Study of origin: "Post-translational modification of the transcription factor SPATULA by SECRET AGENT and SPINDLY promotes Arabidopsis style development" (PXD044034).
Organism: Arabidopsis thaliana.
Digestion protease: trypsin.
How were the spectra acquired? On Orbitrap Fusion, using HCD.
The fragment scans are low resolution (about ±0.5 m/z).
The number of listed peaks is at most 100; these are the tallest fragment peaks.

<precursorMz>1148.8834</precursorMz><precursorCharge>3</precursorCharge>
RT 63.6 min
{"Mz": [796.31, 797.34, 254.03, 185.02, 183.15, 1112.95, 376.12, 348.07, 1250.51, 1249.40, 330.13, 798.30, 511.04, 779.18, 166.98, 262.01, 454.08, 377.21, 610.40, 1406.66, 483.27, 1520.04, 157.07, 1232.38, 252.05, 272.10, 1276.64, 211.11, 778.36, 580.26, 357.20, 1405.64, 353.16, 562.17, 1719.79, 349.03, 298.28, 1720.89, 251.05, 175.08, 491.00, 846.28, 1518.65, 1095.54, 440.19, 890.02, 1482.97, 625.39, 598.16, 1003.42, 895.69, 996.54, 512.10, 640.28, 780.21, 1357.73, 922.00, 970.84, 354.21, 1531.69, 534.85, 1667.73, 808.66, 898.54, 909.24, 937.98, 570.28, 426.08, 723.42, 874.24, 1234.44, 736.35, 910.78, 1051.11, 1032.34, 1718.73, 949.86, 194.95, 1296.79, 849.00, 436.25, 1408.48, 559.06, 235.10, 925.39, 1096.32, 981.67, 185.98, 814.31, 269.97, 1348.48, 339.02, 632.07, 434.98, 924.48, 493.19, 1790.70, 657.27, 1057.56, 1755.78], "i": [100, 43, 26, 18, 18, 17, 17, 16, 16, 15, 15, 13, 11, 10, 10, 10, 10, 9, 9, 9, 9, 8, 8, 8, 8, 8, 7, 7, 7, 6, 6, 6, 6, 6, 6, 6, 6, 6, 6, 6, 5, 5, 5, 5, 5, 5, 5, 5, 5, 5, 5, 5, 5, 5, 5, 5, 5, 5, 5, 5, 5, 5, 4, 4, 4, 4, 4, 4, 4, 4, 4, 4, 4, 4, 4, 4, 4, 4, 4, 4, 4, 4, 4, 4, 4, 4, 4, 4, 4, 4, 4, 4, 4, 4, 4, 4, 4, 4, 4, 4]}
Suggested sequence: SSPLPSYYSPATTTTTASLIGVHGSGDPHADNSR [very likely, 90%]
Modified residues: none
Elemental formula: C147H226N42O54
Backbone bonds with an ion: 10 of 33
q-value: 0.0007
Order not shown by the fragments: S1-P3, L4-T14, T15-A17, S18-L19, G21-V22, H23-D27, P28-H29, A30-D31, S33-R34
Fragment ions:
796.31  y7
797.34  y7 iso1
254.03  b3-H2O
376.12  y3
1249.40  y12
779.18  y7-NH3
262.01  y2
454.08  a5
272.10  b3
1405.64  y14
562.17  y5
1518.65  y15
996.54  y20++
780.21  y7-NH3 iso1
1718.73  y17